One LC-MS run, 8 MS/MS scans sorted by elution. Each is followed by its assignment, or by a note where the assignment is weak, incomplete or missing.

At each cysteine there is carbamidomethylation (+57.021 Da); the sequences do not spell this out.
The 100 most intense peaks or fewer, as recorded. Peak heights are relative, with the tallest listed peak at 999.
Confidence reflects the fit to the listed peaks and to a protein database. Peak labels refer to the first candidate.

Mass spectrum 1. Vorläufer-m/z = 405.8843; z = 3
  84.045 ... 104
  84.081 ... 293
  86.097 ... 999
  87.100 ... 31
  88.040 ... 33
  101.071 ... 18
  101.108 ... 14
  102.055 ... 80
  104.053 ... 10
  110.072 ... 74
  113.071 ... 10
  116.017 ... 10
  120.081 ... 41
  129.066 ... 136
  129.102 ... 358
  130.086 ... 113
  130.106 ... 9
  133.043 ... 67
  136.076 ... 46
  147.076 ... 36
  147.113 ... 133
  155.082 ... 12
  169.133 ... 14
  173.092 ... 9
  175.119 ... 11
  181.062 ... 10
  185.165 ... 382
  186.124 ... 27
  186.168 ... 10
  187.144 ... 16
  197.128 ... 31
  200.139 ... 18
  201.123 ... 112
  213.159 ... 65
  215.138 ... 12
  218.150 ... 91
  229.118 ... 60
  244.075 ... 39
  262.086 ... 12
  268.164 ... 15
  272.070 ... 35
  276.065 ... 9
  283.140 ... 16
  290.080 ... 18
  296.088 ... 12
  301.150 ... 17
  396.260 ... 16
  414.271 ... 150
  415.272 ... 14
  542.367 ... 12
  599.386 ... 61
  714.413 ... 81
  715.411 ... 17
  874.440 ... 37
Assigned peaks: nothing assigned
Proposed sequence: none found
Neutral mass: 1214.631 Da

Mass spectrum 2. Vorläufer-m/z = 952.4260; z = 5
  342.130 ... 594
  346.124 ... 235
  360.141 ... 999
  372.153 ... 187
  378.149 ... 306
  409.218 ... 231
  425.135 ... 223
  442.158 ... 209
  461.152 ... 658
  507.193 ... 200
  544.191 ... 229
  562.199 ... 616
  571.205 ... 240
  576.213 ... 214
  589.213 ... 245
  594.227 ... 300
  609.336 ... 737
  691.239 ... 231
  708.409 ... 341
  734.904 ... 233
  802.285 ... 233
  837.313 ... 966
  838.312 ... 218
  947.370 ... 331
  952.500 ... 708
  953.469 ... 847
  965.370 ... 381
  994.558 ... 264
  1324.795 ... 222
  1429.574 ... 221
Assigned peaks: nothing assigned
Proposed sequence: not identified
Neutral mass: 4757.094 Da

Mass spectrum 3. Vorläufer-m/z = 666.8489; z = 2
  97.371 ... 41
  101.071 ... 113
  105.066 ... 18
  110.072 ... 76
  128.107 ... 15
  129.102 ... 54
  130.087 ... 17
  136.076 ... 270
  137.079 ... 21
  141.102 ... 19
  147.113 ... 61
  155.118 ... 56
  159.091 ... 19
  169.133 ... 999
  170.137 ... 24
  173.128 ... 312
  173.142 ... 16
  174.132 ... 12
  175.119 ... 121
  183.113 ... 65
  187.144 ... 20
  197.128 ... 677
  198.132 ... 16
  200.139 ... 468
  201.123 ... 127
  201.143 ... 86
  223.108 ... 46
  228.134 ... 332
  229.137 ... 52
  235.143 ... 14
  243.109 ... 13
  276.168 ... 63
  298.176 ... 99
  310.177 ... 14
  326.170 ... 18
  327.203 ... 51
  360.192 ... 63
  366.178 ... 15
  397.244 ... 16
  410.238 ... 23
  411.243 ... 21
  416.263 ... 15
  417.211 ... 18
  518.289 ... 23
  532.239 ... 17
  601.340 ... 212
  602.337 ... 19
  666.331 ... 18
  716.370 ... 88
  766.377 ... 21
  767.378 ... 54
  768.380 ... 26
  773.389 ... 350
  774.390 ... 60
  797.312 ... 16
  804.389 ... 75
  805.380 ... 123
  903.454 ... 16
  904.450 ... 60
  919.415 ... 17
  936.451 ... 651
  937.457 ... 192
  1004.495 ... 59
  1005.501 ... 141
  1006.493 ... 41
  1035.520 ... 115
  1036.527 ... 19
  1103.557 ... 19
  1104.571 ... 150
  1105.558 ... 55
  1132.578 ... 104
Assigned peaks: nothing assigned
Proposed sequence: unassigned
Neutral mass: 1331.683 Da

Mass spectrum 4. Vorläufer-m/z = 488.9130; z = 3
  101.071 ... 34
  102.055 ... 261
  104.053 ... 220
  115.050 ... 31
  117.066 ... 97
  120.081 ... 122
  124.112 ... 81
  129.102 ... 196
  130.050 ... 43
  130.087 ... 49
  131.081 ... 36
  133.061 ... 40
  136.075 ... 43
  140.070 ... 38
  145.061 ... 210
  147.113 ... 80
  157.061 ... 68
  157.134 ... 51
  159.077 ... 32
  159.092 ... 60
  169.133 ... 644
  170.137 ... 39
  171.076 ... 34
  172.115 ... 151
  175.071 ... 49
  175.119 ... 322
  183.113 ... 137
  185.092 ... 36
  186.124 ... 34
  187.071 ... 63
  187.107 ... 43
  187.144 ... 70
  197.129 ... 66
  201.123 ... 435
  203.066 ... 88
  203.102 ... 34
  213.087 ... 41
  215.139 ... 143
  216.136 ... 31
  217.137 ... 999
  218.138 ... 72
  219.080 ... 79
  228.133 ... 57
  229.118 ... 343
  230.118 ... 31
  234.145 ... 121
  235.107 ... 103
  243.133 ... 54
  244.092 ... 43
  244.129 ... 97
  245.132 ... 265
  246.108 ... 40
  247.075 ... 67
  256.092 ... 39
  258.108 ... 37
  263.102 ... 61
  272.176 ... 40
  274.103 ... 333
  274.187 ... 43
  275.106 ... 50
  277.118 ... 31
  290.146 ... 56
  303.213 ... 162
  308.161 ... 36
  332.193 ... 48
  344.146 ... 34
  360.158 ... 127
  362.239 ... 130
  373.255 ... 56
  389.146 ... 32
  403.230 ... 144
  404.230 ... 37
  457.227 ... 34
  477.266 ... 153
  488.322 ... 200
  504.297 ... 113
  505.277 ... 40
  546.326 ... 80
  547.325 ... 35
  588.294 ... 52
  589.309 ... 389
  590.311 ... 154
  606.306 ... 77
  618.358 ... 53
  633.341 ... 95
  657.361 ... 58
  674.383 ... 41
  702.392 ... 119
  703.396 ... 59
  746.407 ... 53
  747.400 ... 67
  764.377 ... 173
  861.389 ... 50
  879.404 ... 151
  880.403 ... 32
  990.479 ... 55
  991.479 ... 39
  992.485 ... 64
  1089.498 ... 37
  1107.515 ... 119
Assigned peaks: nothing assigned
Proposed sequence: not identified
Neutral mass: 1463.717 Da

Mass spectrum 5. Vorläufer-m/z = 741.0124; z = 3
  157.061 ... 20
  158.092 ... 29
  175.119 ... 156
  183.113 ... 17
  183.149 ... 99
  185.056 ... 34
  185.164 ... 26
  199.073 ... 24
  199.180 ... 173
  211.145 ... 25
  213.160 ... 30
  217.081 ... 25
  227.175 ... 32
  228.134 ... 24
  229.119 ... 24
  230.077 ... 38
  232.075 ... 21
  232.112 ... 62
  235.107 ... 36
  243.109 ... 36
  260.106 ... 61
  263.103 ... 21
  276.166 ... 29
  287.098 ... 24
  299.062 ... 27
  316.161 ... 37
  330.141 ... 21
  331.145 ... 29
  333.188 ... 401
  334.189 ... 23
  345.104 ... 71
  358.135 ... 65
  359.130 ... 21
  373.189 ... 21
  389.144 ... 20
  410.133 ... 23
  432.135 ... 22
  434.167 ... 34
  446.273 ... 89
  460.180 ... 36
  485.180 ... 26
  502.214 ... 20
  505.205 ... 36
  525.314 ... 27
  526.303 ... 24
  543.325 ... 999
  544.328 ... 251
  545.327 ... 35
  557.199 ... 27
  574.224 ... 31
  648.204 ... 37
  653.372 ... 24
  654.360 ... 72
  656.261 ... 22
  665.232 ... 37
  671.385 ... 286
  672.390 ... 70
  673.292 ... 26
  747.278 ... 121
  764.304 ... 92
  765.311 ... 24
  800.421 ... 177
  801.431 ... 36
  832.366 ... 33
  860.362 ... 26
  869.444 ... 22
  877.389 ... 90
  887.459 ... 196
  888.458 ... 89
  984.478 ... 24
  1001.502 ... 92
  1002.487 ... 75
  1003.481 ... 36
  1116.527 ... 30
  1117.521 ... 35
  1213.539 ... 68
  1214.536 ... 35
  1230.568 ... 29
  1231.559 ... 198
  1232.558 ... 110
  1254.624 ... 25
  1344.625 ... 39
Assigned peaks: nothing assigned
Proposed sequence: unassigned
Neutral mass: 2220.015 Da

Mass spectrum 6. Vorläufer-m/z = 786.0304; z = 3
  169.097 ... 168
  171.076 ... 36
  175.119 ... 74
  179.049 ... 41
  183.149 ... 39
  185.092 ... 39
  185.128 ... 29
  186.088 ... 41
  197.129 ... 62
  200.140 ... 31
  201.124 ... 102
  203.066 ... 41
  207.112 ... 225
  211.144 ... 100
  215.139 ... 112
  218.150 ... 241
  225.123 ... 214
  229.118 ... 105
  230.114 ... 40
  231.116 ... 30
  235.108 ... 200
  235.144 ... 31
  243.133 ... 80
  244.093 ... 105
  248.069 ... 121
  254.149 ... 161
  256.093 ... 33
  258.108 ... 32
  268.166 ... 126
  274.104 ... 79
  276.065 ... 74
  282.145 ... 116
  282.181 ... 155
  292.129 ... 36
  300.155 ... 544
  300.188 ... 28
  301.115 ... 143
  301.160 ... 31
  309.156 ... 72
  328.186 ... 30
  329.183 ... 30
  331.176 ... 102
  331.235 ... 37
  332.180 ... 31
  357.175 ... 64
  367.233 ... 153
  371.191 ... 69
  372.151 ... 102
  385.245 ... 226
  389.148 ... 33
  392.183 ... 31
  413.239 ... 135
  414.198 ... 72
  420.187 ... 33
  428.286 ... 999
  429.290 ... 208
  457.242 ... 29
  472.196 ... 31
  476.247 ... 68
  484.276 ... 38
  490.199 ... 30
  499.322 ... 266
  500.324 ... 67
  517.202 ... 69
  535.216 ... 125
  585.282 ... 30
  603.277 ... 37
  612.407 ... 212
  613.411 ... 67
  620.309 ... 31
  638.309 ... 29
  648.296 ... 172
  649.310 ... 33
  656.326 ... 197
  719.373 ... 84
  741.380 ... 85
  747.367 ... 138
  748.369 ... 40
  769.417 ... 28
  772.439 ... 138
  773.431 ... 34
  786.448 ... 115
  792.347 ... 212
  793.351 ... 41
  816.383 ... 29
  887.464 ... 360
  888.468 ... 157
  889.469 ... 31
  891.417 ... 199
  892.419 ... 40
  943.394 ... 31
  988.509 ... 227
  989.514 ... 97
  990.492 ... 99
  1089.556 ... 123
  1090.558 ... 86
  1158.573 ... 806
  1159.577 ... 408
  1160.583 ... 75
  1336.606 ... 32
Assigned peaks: nothing assigned
Proposed sequence: unassigned
Neutral mass: 2355.069 Da

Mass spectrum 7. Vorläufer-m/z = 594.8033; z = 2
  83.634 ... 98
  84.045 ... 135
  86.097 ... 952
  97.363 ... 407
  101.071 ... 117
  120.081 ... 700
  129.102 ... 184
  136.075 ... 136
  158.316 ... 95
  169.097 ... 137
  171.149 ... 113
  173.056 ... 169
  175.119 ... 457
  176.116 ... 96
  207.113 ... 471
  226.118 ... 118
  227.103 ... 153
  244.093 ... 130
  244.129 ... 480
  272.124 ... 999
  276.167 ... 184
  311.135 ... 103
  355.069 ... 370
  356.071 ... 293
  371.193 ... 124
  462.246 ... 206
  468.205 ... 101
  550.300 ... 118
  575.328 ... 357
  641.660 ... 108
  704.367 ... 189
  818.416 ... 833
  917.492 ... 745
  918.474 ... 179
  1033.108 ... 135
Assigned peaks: nothing assigned
Proposed sequence: unidentified
Neutral mass: 1187.592 Da

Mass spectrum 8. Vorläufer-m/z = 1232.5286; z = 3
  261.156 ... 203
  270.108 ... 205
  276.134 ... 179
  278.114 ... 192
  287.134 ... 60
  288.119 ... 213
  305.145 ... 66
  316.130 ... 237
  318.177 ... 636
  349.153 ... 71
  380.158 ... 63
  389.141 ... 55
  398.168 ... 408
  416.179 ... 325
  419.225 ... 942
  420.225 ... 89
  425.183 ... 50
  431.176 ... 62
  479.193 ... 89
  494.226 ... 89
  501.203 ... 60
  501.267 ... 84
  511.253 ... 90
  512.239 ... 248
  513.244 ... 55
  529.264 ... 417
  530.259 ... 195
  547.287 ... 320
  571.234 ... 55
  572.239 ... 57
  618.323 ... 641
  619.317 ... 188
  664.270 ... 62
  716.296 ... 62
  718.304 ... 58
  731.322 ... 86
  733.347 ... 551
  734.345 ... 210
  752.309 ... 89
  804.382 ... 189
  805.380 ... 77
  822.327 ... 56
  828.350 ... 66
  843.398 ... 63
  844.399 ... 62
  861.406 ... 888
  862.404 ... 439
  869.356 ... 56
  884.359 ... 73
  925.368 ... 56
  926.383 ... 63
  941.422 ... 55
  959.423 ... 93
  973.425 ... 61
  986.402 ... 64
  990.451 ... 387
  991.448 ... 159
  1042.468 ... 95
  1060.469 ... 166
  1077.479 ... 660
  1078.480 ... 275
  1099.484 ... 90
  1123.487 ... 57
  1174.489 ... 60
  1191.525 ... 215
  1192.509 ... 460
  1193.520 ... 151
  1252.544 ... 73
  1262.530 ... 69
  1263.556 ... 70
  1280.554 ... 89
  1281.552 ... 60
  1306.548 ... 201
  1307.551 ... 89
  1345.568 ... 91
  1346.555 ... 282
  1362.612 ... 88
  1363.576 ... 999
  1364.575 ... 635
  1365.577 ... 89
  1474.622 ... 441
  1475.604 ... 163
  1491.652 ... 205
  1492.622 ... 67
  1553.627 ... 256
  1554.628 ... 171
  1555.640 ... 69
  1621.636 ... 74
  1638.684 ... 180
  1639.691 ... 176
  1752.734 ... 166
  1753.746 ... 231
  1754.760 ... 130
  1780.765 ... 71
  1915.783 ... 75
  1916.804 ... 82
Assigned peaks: nothing assigned
Proposed sequence: no reliable match
Neutral mass: 3694.564 Da

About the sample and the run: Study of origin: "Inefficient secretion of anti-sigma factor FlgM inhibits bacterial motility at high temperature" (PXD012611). Derived from Escherichia coli. The sample: run type: fraction series; material: cells; pool: peptides of all growth temperatures (37°C and 42°C); extract: high pH reversed-phase peptide fraction. Protease used: trypsin. For these measurements the instrument was Q Exactive.